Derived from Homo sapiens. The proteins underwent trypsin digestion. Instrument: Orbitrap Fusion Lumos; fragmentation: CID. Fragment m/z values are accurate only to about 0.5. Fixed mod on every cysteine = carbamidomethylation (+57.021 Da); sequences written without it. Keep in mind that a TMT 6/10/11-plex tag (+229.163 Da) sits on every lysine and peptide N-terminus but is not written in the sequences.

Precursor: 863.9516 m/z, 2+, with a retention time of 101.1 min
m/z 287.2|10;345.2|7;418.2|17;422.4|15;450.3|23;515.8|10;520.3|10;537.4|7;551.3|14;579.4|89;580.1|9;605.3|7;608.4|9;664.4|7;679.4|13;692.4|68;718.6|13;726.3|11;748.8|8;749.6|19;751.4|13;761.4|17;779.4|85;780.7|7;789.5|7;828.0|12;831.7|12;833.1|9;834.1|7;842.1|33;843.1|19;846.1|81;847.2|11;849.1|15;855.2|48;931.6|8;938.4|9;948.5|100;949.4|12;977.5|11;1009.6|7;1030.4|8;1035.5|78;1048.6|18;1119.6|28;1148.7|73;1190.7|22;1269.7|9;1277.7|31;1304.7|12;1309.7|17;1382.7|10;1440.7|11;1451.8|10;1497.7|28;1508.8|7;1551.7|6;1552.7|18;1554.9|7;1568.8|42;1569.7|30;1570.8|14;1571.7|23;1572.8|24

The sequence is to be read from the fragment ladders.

A neutral mass of 1725.889 Da follows from the precursor at m/z 863.9516 with charge 2+.

y series, reading in from the C-terminus, initial value water plus a proton (19.018):
y(n) 537.4: +518.4 = residues not identified by this step
y(n) 608.4: +71.0 = A
y(n) 679.4: +71.0 = A
y(n) 948.5: +269.1 = possibly L/I + R
y(n) 1035.5: +87.0 = S
y(n) 1148.7: +113.2 = L/I
y(n) 1277.7: +129.0 = E
y(n) 1440.7: +163.0 = Y
The gap from the last y ion to the whole peptide (MH+) is 286.2, which corresponds to G with the terminal +229.16

b ladder, starting at 1.007 for a proton, read from the N-terminus:
b1 287.2: +286.2 = G with the terminal +229.16
b2 450.3: +163.1 = Y
b3 579.4: +129.1 = E
b4 692.4: +113.0 = L/I
b5 779.4: +87.0 = S
b7 977.5: +198.1 = possibly P + T, or V + V
b8 1048.6: +71.1 = A
b9 1119.6: +71.0 = A
b10 1190.7: +71.1 = A
b11 1304.7: +114.0 = N
b12 1451.8: +147.1 = F
b13 1552.7: +100.9 = T
Mass difference, last b ion to MH+ minus H2O: 156.2 = R

That gives GYELS(198.1 Da)AAANFTR; these steps do not settle the rest. Mass does not tell L from I, so L stands for either.

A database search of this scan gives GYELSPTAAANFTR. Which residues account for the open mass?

198.1 Da is PT, whose residues add up to 198.100.
The peptide's calculated mass is 1725.889 Da.

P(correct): 0.99
Identified fragments: y4 at 537.4, y5 at 608.4, y6 at 679.4, y9 at 948.5, y10 at 1035.5, y11 at 1148.7, y12 at 1277.7, y13 at 1440.7, b1 at 287.2, b2 at 450.3, b3 at 579.4, b4 at 692.4, b5 at 779.4, b7 at 977.5, b8 at 1048.6, b9 at 1119.6, b10 at 1190.7, b11 at 1304.7, b12 at 1451.8, b13 at 1552.7, y4-NH3 at 520.3, y9-NH3 at 931.6, b5-H2O at 761.4, a2 at 422.4, a3 at 551.3, a4 at 664.4, a5 at 751.4, p-H2O++ at 855.2, y9 iso1 at 949.4